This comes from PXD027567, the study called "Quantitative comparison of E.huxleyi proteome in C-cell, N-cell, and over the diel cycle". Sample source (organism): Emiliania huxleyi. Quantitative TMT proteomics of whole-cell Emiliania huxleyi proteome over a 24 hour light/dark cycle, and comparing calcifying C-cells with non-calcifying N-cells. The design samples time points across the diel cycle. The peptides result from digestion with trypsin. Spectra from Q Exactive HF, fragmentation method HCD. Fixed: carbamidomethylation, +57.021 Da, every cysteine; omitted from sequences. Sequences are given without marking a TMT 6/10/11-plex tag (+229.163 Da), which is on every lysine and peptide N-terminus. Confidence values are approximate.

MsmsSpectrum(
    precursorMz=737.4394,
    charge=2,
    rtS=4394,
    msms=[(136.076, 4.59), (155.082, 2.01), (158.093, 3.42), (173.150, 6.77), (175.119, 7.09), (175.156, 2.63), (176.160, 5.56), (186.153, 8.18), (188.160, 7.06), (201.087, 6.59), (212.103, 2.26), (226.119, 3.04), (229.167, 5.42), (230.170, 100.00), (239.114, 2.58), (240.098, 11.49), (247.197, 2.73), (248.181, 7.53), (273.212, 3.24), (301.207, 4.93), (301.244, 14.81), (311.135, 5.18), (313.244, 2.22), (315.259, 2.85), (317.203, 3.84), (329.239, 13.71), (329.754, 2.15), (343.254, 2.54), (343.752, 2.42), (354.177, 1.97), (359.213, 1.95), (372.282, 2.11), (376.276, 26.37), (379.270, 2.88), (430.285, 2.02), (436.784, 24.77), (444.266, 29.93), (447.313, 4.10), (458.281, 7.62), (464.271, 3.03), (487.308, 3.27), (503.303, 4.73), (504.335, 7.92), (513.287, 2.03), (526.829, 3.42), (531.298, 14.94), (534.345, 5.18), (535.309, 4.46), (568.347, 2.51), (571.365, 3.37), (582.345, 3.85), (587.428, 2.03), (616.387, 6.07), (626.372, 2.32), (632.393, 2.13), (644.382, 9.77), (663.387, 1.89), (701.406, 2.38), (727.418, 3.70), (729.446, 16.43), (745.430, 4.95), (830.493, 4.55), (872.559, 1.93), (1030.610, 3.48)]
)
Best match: VDSITPQQK
Certainty: very high, 99%
Mods: only the fixed ones
Explained intensity: 58%
Protein: Vacuolar import/degradation Vid27 C-terminal domain-containing protein (EMIHUDRAFT_434759, R1EZN3)
Measured neutral mass: 1472.864 Da
Order not shown by the fragments: none
Peak assignments: 230.170 whole tag, 301.244 a1, 329.239 b1, 354.177 internal PQQ, 376.276 y1, 444.266 b2, 487.308 y2-NH3, 503.303 a3, 504.335 y2, 513.287 b3-H2O, 531.298 b3, 616.387 a4, 626.372 b4-H2O, 632.393 y3, 644.382 b4, 727.418 b5-H2O, 729.446 y4, 745.430 b5, 830.493 y5, 1030.610 y7